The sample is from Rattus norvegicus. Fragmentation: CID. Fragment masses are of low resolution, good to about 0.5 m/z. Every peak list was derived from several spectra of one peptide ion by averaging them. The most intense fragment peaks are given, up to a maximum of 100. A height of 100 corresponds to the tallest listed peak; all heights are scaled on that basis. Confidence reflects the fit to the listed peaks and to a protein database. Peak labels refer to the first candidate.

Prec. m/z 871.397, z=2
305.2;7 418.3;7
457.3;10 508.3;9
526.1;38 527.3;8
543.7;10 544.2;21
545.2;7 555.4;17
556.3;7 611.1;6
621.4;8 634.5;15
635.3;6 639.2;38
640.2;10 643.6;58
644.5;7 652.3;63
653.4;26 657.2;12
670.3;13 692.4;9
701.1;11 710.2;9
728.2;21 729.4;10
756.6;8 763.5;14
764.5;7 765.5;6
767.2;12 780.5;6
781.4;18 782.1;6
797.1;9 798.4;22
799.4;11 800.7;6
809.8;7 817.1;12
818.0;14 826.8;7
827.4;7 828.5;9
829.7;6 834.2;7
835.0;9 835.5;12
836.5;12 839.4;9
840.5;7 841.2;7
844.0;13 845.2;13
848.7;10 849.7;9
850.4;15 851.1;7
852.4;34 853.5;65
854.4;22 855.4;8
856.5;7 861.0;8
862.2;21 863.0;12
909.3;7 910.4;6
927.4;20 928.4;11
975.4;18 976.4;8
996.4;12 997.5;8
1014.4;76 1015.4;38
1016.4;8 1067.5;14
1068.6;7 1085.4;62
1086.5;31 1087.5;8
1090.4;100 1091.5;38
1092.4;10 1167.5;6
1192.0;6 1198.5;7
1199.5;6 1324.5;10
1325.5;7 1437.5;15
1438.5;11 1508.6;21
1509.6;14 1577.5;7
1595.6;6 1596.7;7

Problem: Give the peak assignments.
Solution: {"y3 +ASK": 305.2, "y4 +L": 418.3, "y5 +H": 555.4, "y6 +D": 670.3, "y7 +Q": 798.4, "y8 +E": 927.4, "y9 +S": 1014.4, "y10 +A": 1085.4, "y11 +L": 1198.5, "y12++ +S": 643.6, "y13++ +D": 701.1, "b4": 457.3, "b5 +S": 544.2, "b6 +L": 657.2, "b7 +A": 728.2, "b12": 1324.5, "b13 +L": 1437.5, "b14 +A": 1508.6, "b15 +S": 1595.6, "y6-H2O": 652.3, "y7-H2O": 780.5, "y7-NH3": 781.4, "y8-H2O": 909.3, "y9-H2O": 996.4, "y10-H2O": 1067.5, "b5-H2O": 526.1, "b6-H2O": 639.2, "b7-H2O": 710.2, "b15-H2O": 1577.5, "precursor-H2O++": 862.2, "b5 M+1": 545.2, "y5 M+1": 556.3, "y6-H2O M+1": 653.4, "y7 M+1": 799.4, "y8 M+1": 928.4, "y9 M+1": 1015.4, "y10-H2O M+1": 1068.6, "y10 M+1": 1086.5, "y11 M+1": 1199.5, "b12 M+1": 1325.5, "b13 M+1": 1438.5, "b14 M+1": 1509.6, "b15 M+1": 1596.7}

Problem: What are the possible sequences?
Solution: {"Q(pyro)TEDSLASEQDHLASK": "confident, 99%"}

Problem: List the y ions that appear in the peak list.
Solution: y3, y4, y5, y6, y7, y8, y9, y10, y11, y12 and y13.